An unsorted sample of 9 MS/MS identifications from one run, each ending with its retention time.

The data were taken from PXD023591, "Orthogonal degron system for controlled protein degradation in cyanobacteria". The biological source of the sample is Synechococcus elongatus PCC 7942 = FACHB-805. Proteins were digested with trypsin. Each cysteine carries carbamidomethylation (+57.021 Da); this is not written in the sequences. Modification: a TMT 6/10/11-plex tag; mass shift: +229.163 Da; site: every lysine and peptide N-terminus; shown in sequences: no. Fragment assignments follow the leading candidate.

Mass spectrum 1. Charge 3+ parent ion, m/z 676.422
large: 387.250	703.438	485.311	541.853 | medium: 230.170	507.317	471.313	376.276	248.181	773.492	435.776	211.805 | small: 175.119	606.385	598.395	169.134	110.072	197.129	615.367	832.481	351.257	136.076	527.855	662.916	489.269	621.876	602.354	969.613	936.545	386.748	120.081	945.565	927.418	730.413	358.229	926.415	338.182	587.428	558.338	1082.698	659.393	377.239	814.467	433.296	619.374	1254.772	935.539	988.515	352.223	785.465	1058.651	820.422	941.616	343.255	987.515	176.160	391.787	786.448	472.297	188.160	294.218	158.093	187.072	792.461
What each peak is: y1 376.276 | y2 507.317 | y3 606.385 | y4 703.438 | y4^2 352.223 | y5 832.481 | y6 945.565 | y7 1058.651 | y9 1254.772 | b1 587.428 | b1^2 294.218 | b3 773.492 | b3^2 387.250 | b4^2 435.776 | b5 969.613 | b5^2 485.311 | b6 1082.698 | b6^2 541.853 | b7^2 598.395 | b8^2 662.916 | y5-H2O 814.467 | y9-NH3^2 619.374 | a5 941.616 | internal PV-CO 169.134 | internal AD 187.072 | internal PV 197.129 | cleaved tag 230.170
Top candidate: KADPVLLEPVMK (prob. 99%)
Probably co-isolated: QMLQAGEISYNLNCR [z=3] - y1 175.119 | b2 489.269 | b3 602.354 | b4 730.413 | y7 926.415 | b7 987.515
RT: 59.5 min

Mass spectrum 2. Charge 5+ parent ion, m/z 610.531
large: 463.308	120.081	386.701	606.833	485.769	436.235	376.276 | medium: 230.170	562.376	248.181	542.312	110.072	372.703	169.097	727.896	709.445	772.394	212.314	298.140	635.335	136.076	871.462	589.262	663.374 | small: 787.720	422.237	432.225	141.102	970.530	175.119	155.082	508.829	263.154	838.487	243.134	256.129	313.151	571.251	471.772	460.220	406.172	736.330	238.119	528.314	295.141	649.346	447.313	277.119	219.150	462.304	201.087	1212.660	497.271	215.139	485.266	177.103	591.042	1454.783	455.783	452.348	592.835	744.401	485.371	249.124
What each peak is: y1 376.276 | y2 463.308 | y3 562.376 | y4 709.445 | y5 838.487 | b4 635.335 | b5 772.394 | b5^2 386.701 | b6 871.462 | b6^2 436.235 | b7 970.530 | b7^2 485.769 | b8^2 542.312 | b9 1212.660 | b9^2 606.833 | b10^2 663.374 | b11 1454.783 | b11^2 727.896 | a5 744.401 | internal PA-CO 141.102 | internal PG 155.082 | internal PA 169.097 | internal AE 201.087 | internal IE-CO 215.139 | internal PGT-H2O 238.119 | internal IE 243.134 | internal FE-CO 249.124 | internal PGT 256.129 | internal FE 277.119 | internal EPA 298.140 | internal PGTG 313.151 | internal PGTGF 460.220 | internal PGTGFE 589.262 | Imm-H 110.072 | Imm-F 120.081 | Imm-Y 136.076 | cleaved tag 230.170
Top candidate: GQYGHVVIELEPAEPGTGFEFVSK (prob. 99%)
RT: 76.3 min

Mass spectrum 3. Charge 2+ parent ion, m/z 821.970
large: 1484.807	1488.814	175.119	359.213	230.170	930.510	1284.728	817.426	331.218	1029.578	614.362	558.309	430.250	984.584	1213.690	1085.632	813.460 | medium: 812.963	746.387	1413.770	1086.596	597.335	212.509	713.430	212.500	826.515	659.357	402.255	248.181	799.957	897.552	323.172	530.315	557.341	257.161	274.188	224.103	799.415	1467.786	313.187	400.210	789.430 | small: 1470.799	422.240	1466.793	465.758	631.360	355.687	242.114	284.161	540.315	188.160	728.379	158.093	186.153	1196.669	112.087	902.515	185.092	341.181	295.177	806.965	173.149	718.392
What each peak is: y1 175.119 | y2 274.188 | y5 557.341 | y6 614.362 | y7 713.430 | y8 826.515 | y9 897.552 | y10 984.584 | y11 1085.632 | y12 1213.690 | y13 1284.728 | b1 359.213 | b2 430.250 | b3 558.309 | b4 659.357 | b5 746.387 | b6 817.426 | b7 930.510 | b8 1029.578 | b9 1086.596 | y1-NH3 158.093 | y2-NH3 257.161 | y5-NH3 540.315 | y6-NH3 597.335 | y12-NH3 1196.669 | b5-H2O 728.379 | b6-H2O 799.415 | a1 331.218 | a2 402.255 | a3 530.315 | a4 631.360 | a5 718.392 | a6 789.430 | a7 902.515 | parent-H2O^2 812.963 | parent-NH3^2 813.460 | internal PS 185.092 | internal GPS-H2O 224.103 | internal GPS 242.114 | internal PSV 284.161 | internal VGPS 341.181 | Imm-R-NH3 112.087 | cleaved tag 230.170
Top candidate: EAQTSALVGPSVVR (prob. 99%)
RT: 44.5 min

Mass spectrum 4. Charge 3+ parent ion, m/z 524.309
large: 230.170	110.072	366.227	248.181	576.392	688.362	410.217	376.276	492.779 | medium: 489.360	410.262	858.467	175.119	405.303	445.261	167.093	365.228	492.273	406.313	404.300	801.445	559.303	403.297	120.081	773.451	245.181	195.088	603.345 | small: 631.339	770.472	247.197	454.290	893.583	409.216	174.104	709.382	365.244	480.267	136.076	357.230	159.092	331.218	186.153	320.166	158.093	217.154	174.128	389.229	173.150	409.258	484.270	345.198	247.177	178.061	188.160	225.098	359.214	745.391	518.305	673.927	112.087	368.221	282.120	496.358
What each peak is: y1 376.276 | y2 489.360 | y2^2 245.181 | y3 576.392 | y4^2 357.230 | y5 770.472 | b1 331.218 | b2 445.261 | b3 631.339 | b4 688.362 | b5 801.445 | b6 858.467 | a3 603.345 | a5 773.451 | parent-H2O^3 518.305 | internal GHS 282.120 | Imm-H 110.072 | Imm-W 159.092 | cleaved tag 230.170
Top candidate: TNWGIGHSLK (prob. 99%)
RT: 41.4 min

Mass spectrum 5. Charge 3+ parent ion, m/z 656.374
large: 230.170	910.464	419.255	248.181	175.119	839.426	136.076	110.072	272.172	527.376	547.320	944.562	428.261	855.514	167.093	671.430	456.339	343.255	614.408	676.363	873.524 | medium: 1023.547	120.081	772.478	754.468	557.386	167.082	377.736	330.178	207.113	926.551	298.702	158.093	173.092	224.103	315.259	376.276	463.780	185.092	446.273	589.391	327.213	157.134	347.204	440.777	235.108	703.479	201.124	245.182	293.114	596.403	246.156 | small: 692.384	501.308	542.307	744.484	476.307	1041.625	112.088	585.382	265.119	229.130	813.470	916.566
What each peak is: y1 175.119 | y2 246.156 | y3 347.204 | y4 446.273 | y5 547.320 | y6 676.363 | y7 839.426 | y8 910.464 | y9 1023.547 | b1 343.255 | b2 456.339 | b3 527.376 | b4 614.408 | b5 671.430 | b6 772.478 | b7 873.524 | b8 944.562 | y1-NH3 158.093 | y2-NH3 229.130 | y3-NH3 330.178 | y4-H2O 428.261 | b4-H2O 596.403 | b6-H2O 754.468 | b7-H2O 855.514 | b8-H2O 926.551 | a1 315.259 | a6 744.484 | a8 916.566 | internal TA 173.092 | internal TV 201.124 | internal AY-CO 207.113 | internal AY 235.108 | internal YE-CO 265.119 | internal YE 293.114 | Imm-R-NH3 112.088 | Imm-Y 136.076 | cleaved tag 230.170
Top candidate: LLASGTTAIAYETVTAR (prob. 99%)
RT: 71.0 min

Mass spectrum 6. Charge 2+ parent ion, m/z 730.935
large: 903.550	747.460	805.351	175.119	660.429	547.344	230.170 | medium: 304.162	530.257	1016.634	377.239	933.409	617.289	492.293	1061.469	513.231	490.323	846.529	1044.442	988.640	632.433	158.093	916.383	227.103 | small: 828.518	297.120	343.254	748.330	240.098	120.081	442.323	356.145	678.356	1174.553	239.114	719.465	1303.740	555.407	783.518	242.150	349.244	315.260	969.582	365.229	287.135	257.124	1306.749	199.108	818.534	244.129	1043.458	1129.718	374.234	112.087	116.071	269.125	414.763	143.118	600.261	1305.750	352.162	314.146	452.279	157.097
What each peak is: y1 175.119 | y4 492.293 | y5^2 304.162 | y6 678.356 | b1 343.254 | b2 442.323 | b3 555.407 | b5 783.518 | b7 969.582 | y1-NH3 158.093 | a1 315.260 | Imm-R-NH3 112.087 | Imm-F 120.081 | cleaved tag 230.170
Top candidate: LVLIDADFGLR (prob. 99%)
Probably co-isolated: FLGLSVGLIQQGMSPEER [z=3] - b2 490.323 | y4 530.257 | b3 547.344 | y5 617.289 | b4 660.429 | b5 747.460 | y6 748.330 | y7 805.351 | b6 846.529 | b7 903.550 | y8 933.409 | b8 1016.634 | y9 1061.469 | b9 1129.718 | y10 1174.553
RT: 89.9 min

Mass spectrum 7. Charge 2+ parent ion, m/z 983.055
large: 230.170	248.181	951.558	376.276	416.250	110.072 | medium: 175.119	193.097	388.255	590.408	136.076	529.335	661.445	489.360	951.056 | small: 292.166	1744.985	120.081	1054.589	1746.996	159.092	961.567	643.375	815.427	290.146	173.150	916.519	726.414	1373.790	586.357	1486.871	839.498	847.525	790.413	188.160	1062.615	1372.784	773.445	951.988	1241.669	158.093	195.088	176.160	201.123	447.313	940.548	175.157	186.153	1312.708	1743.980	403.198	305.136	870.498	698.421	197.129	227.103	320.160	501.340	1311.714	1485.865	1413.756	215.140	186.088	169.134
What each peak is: y1 376.276 | y2 489.360 | y3 590.408 | y4 661.445 | y5 847.525 | y6 961.567 | y7 1062.615 | b1 416.250 | b2 529.335 | b3 586.357 | b4 643.375 | b5 790.413 | y11-CH4SO 1372.784 | y12-CH4SO 1485.865 | b5-CH4SO 726.414 | b6-CH4SO 839.498 | b7-CH4SO 940.548 | b8-CH4SO 1054.589 | b10-CH4SO 1311.714 | a1 388.255 | a2 501.340 | parent-CH4SO^2 951.056 | Imm-W 159.092 | cleaved tag 230.170 | b10-CH4SO iso1 1312.708 | y11-CH4SO iso1 1373.790
Top candidate: WLGGM[Oxidation]LTNWATIK (prob. 99%)
RT: 85.2 min

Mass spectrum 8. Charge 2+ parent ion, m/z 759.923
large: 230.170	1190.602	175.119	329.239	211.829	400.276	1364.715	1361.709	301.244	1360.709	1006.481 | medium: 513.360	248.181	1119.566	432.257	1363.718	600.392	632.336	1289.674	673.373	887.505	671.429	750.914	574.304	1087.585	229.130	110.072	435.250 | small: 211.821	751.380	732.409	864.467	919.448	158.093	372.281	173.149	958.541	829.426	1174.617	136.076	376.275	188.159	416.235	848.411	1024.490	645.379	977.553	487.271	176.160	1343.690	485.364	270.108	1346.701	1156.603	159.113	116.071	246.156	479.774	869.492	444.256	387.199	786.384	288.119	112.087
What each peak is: y1 175.119 | y2 246.156 | y4 432.257 | y6 632.336 | y8 848.411 | y9 919.448 | y10 1006.481 | y11 1119.566 | y12 1190.602 | b1 329.239 | b2 400.276 | b3 513.360 | b4 600.392 | b5 671.429 | b7 887.505 | b8 958.541 | b9 1087.585 | b10 1174.617 | y1-NH3 158.093 | y2-NH3 229.130 | b7-H2O 869.492 | b10-H2O 1156.603 | a1 301.244 | a2 372.281 | a3 485.364 | parent-H2O^2 750.914 | internal ASE-H2O 270.108 | internal ASE 288.119 | Imm-R-NH3 112.087 | cleaved tag 230.170
Top candidate: VAISASEAESVAR (prob. 99%)
RT: 44.5 min

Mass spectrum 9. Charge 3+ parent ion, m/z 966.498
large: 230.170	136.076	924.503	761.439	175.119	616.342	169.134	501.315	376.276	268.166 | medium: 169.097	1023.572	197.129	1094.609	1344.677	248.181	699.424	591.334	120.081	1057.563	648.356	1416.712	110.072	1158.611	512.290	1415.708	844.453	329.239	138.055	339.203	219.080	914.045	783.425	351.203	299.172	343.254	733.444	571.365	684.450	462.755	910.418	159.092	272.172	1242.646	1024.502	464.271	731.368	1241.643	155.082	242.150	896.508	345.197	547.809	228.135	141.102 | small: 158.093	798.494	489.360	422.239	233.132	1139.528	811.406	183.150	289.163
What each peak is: y1 175.119 | y2 289.163 | y4 501.315 | y5 616.342 | y6 731.368 | y7 844.453 | y10 1057.563 | y11 1158.611 | y13 1344.677 | y14 1415.708 | b1 329.239 | b3 591.334 | b4 648.356 | b5 761.439 | b6 924.503 | b7 1023.572 | b8 1094.609 | b9 1241.643 | y1-NH3 158.093 | a5 733.444 | a6 896.508 | internal AM[Oxidation] 219.080 | internal LN 228.135 | internal IQ 242.150 | Imm-F 120.081 | Imm-Y 136.076 | cleaved tag 230.170 | b9 iso1 1242.646 | y14 iso1 1416.712
Top candidate: VFDGLYVAM[Oxidation]IQAGETGGVLDDVLNR (prob. 99%)
RT: 103.7 min